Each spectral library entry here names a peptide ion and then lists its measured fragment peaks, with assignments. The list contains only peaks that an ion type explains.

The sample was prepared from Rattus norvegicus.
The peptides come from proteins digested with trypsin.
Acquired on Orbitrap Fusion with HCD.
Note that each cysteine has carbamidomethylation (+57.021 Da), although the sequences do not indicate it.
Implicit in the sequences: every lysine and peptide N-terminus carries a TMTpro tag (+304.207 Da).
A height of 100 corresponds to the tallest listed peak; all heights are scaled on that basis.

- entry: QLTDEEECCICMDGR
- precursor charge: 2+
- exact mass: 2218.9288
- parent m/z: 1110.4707
mz,abundance %,assignment
158.092,10,y1-NH3
175.119,15,y1
215.114,6,y2-NH3
232.140,100,y2
241.082,3,int. EE-H2O
245.077,3,int. DE
259.092,4,int. EE
274.122,5,int. CI
305.214,19,whole tag
330.141,6,y3-NH3
347.167,8,y3
405.278,20,a1
407.105,6,int. CMD
433.273,69,b1
434.151,4,int. CCI
478.207,5,y4
518.363,6,a2
546.357,21,b2
621.211,5,y5-NH3
638.237,13,y5
647.405,8,b3
751.321,6,y6
762.432,22,b4
891.473,8,b5
911.355,5,y7
1020.513,10,b6
1071.384,9,y8
1072.383,9,y8 13C
1101.966,7,prec-NH3++
1149.556,7,b7
1200.424,6,y9
1201.426,7,y9 13C
1309.591,3,b8
1458.508,10,y11
Match probability: 99%

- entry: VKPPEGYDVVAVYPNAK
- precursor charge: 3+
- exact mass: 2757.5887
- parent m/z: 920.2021
mz,abundance %,assignment
136.076,4,immonium Y
212.103,6,int. PN
283.140,3,int. PNA
305.214,18,whole tag
358.717,4,y4-NH3++
367.230,12,y4++
375.166,2,int. YPN
376.288,8,a1
404.283,15,b1
418.796,9,b2++
448.762,3,y5++
451.320,31,y1
467.323,2,b3++
522.357,20,y2
580.370,16,b5++
608.881,6,b6++
619.372,3,y3-NH3
636.400,16,y3
659.267,9,int. PPEGYD
690.413,9,b7++
716.426,4,y4-NH3
733.453,86,y4
738.920,3,b8-H2O++
747.926,100,b8++
797.460,71,b9++
808.590,4,a2
836.584,24,b2
846.994,59,b10++
882.513,45,b11++
896.516,25,y5
932.046,3,b12++
995.583,5,y6
1066.621,6,y7
1165.691,3,y8
1379.796,2,prec++
1494.841,3,b8
Match probability: 99%

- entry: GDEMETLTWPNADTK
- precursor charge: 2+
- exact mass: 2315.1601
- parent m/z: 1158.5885
mz,abundance %,assignment
159.092,5,immonium W
212.103,4,int. PN
283.140,3,int. PNA
305.214,24,whole tag
362.236,8,b1
398.167,7,int. PNAD
451.320,39,y1
477.262,36,b2
499.213,2,int. PNADT
534.356,3,y2-H2O
552.367,68,y2
578.310,5,a3
606.305,33,b3
667.394,21,y3
709.351,6,a4
737.346,25,b4
738.431,11,y4
835.448,2,y5-NH3
838.394,9,a5
852.474,9,y5
866.388,39,b5
931.515,7,y6-H2O
932.504,4,y6-NH3
939.441,5,a6
949.424,19,b6-H2O
949.527,100,y6
967.436,32,b6
1052.526,7,a7
1062.510,16,b7-H2O
1080.519,30,b7
1118.584,3,y7-NH3
1135.607,16,y7
1149.583,3,prec-H2O++
1153.568,2,a8
1163.557,40,b8-H2O
1181.566,27,b8
1236.654,7,y8
1339.652,6,a9
1349.636,5,b9-H2O
1349.736,3,y9
1367.645,3,b9
1450.797,2,y10
1764.801,3,b13
Match probability: 99%

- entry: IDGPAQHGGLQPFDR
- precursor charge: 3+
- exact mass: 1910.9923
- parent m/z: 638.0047
mz,abundance %,assignment
158.092,6,y1-NH3
167.093,5,int. HG-CO
175.119,60,y1
195.087,14,int. HG
217.133,7,int. PF-CO
226.118,5,int. QP
245.128,4,int. PF
252.109,4,int. HGG
266.125,8,int. QH
273.119,6,y2-NH3
290.146,5,y2
297.155,6,int. PAQ
305.214,22,whole tag
360.155,7,int. PFD
365.193,4,int. HGGL
390.304,12,a1
418.298,24,b1
420.188,5,y3-NH3
512.280,6,b7++
513.759,24,y9++
517.240,24,y4-NH3
533.325,55,b2
534.267,49,y4
540.791,7,b8++
569.302,17,b9++
590.346,98,b3
625.844,6,b10++
645.299,6,y5-NH3
662.326,12,y5
681.831,5,y13-NH3++
687.399,6,b4
689.874,4,b11++
690.344,10,y13++
730.441,16,a5
758.436,35,b5
775.410,7,y6
832.430,26,y7
858.498,8,a6
886.495,36,b6
889.452,100,y8
1026.511,41,y9
1137.542,5,y10-NH3
1154.570,6,y10
1379.680,6,y13
1494.707,5,y14
Match probability: 99%

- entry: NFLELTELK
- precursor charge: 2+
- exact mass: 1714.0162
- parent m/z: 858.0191
mz,abundance %,assignment
120.081,13,immonium F
305.214,42,whole tag
356.217,4,int. LEL
391.262,14,a1
419.257,56,b1
451.320,100,y1
538.331,29,a2
564.404,29,y2
566.326,41,b2
651.414,4,a3
675.434,6,y3-H2O
679.409,33,b3
693.446,21,y3
780.457,7,a4
794.494,23,y4
808.452,55,b4
809.455,56,b4 13C
893.541,6,a5
907.578,18,y5
921.536,19,b5
1022.585,11,b6
1036.619,9,y6
1151.628,12,b7
Match probability: 99%

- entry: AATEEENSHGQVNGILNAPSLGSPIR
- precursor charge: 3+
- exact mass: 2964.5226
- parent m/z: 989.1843
mz,abundance %,assignment
158.093,9,y1-NH3
175.119,29,y1
195.088,17,int. HG
259.092,7,int. EE
305.215,34,whole tag
323.147,13,int. HGQ
348.257,13,a1
368.230,18,y3-NH3
376.252,29,b1
385.257,15,y3
447.290,19,b2
529.310,19,y5
548.337,24,b3
628.297,12,b9-H2O++
637.303,23,b9++
649.386,8,a4
657.307,13,b10-NH3++
665.815,48,b10++
677.380,30,b4
720.838,10,b11-H2O++
721.331,13,b11-NH3++
729.424,9,y7
729.844,75,b11++
779.378,32,b12++
806.424,38,b5
826.479,100,y8
836.401,17,b13++
855.902,11,b14-H2O++
856.397,15,b14-NH3++
864.910,36,b14++
897.516,33,y9
921.455,9,b15++
935.464,29,b6
1011.560,43,y10
1049.510,35,b7
1108.547,9,a8
1118.531,14,b8-H2O
1124.644,54,y11
1136.541,30,b8
1237.728,13,y12
1294.750,34,y13
1391.769,9,y14-NH3
1408.796,42,y14
1507.861,14,y15
1508.862,17,y15 13C
1692.945,21,y17
1693.946,31,y17 13C
Match probability: 99%